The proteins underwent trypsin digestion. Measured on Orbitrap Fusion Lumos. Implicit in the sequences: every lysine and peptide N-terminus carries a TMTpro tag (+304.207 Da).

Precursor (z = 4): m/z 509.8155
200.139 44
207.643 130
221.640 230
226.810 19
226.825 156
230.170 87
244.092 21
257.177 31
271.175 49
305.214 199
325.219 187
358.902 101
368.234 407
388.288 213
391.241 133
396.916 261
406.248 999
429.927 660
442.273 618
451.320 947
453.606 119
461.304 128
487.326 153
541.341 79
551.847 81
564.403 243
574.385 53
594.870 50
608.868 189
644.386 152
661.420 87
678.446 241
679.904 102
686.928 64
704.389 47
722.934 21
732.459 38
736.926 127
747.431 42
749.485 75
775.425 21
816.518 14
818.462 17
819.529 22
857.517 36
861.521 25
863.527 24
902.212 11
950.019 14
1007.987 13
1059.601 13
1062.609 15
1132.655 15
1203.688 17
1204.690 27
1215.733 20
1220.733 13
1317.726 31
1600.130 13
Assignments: 451.32 (y1 +K), 564.40 (y2 +I), 678.45 (y3 +N), 749.49 (y4 +A), 442.27 (b1 +H), 221.64 (b1(2+)), 541.34 (b2 +V), 271.18 (b2(2+)), 487.33 (b3(2+) +K), 325.22 (b3(3+)), 551.85 (b4(2+) +E), 368.23 (b4(3+)), 608.87 (b5(2+) +N), 406.25 (b5(3+)), 644.39 (b6(2+) +A), 429.93 (b6(3+)), 679.90 (b7(2+) +A), 453.61 (b7(3+)), 736.93 (b8(2+) +N), 661.42 (y3-17), 732.46 (y4-17), 244.09 (EN internal), 747.43 (KENA internal), 305.21 (tag ion)
Top candidate: HVKENAANIK, 99%
Theoretical neutral mass: 2035.2360 Da | Precursor mass error: -1.5 ppm | Backbone bonds with an ion: 9 of 9 | Neutral mass: 2035.233 Da | Stretches of unproven order: none